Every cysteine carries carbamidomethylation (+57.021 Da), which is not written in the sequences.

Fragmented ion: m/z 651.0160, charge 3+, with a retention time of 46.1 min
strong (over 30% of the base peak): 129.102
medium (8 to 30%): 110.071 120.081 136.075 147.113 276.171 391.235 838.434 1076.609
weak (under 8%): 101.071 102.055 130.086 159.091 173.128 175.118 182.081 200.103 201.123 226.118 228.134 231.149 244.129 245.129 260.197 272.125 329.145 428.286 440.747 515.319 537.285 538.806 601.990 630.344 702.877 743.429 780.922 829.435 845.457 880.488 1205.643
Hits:
- FKN(deam)GVAQEPVHLDSPAIK (0.99)
PTMs: deamidation on N3 | Elemental formula: C88H139N23O27 | Mass error: +2.6 ppm | Intensity explained: 83% | Protein match: Alpha-1B-glycoprotein (A1BG, P04217) | Protein positions: 61-78
Identified fragments: [(129.102, "y1-H2O"), (120.081, "immonium F"), (838.434, "y16++"), (147.113, "y1"), (1076.609, "y10"), (276.171, "b2"), (110.071, "immonium H"), (130.086, "y1-NH3"), (515.319, "y5"), (702.877, "y13++"), (743.429, "y7"), (880.488, "y8"), (272.125, "internal N(deam)GV"), (780.922, "y15++"), (102.055, "immonium E"), (630.344, "y6"), (260.197, "y2"), (538.806, "y10++"), (428.286, "y4"), (101.071, "immonium Q"), (440.747, "y8++"), (601.990, "y17+++"), (829.435, "y16-H2O++"), (244.129, "internal KN(deam)"), (200.103, "internal AQ"), (228.134, "internal GVA"), (1205.643, "y11"), (329.145, "internal AQE")]

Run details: Sample: Homo sapiens. Experimental condition: material: ejaculated spermatozoa. Precursor fragmentation: HCD.